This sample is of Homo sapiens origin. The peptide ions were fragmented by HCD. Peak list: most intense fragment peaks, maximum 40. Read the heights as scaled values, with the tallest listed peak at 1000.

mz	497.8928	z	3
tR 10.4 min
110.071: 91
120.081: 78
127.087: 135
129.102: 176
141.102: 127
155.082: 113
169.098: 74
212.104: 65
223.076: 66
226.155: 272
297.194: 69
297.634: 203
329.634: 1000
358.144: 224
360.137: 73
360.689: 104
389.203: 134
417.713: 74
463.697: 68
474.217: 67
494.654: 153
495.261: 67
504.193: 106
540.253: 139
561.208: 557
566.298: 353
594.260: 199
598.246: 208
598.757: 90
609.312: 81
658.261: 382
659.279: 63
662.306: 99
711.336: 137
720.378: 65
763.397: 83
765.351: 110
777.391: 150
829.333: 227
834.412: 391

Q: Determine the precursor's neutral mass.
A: The expression (m/z − 1.00728) × 3 evaluates to 1490.657 Da.

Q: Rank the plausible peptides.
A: APKPDGPGGGPGGSHM[Oxidation]G
Estimated probability: 99%

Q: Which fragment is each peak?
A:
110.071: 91 [H immonium]
120.081: 78 [none]
127.087: 135 [int. GP-CO]
129.102: 176 [none]
141.102: 127 [a2]
155.082: 113 [int. GP]
169.098: 74 [b2]
212.104: 65 [int. GPG]
223.076: 66 [y2]
226.155: 272 [int. PK]
297.194: 69 [b3]
297.634: 203 [none]
329.634: 1000 [y7²⁺]
358.144: 224 [y8²⁺]
360.137: 73 [y3]
360.689: 104 [b8²⁺]
389.203: 134 [b9²⁺]
417.713: 74 [b10²⁺]
463.697: 68 [y11²⁺]
474.217: 67 [y16³⁺]
494.654: 153 [none]
495.261: 67 [int. PKPDG]
504.193: 106 [y5]
540.253: 139 [none]
561.208: 557 [y6]
566.298: 353 [b6]
594.260: 199 [none]
598.246: 208 [y14²⁺]
598.757: 90 [none]
609.312: 81 [none]
658.261: 382 [y7]
659.279: 63 [none]
662.306: 99 [y15²⁺]
711.336: 137 [none]
720.378: 65 [b8]
763.397: 83 [none]
765.351: 110 [none]
777.391: 150 [b9]
829.333: 227 [y10]
834.412: 391 [b10]